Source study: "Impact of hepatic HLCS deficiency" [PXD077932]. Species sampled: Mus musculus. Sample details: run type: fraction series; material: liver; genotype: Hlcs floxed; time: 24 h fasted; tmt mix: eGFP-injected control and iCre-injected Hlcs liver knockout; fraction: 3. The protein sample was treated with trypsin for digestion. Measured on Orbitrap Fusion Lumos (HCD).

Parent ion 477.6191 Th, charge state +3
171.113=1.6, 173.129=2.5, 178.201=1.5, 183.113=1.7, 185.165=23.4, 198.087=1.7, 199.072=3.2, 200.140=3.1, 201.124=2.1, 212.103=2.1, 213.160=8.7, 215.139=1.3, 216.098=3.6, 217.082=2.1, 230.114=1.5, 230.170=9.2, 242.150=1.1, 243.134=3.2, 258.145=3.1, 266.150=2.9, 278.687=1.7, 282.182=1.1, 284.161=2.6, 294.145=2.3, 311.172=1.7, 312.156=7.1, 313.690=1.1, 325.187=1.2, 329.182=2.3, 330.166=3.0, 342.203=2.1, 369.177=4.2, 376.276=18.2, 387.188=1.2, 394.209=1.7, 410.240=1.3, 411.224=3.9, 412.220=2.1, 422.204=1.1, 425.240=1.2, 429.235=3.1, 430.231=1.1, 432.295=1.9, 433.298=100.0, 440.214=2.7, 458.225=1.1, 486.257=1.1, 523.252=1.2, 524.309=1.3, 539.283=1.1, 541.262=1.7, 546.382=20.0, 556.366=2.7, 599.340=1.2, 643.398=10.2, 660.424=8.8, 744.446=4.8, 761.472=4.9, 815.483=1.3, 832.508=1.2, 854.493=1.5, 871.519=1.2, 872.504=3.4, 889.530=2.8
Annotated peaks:
376.276,y1
433.298,y2
546.382,y3
660.424,y4
761.472,y5
832.508,y6
889.530,y7
213.160,b2
342.203,b3
429.235,b4
599.340,b6
643.398,y4-NH3
744.446,y5-NH3
815.483,y6-NH3
871.519,y7-H2O
872.504,y7-NH3
411.224,b4-H2O
524.309,b5-H2O
185.165,a2
171.113,LG internal
173.129,SL-CO internal
183.113,SL-H2O internal
198.087,TN-H2O internal
199.072,ES-H2O internal
201.124,SL internal
212.103,GAT-H2O internal
215.139,IE-CO internal
216.098,TN internal
217.082,ES internal
230.114,GAT internal
242.150,LGA internal
243.134,IE internal
258.145,SLG internal
311.172,TNL-H2O internal
312.156,IES-H2O internal
329.182,TNL internal
330.166,IES internal
387.188,ESLG internal
230.170,cleaved tag
Assignment: VIESLGATNLGK(+229.16)
Reliability: 99%
PTMs: a TMT 6/10/11-plex tag on K12
Formula: C60[13C]4H112N15[15N]O20
Precursor error: +0.8 ppm
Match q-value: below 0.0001
Source protein: Glycine N-acyltransferase-like protein Keg1 (Keg1, Q9DCY0)
Location: 113-124
Organism: Mus musculus
Measured neutral mass: 1429.835 Da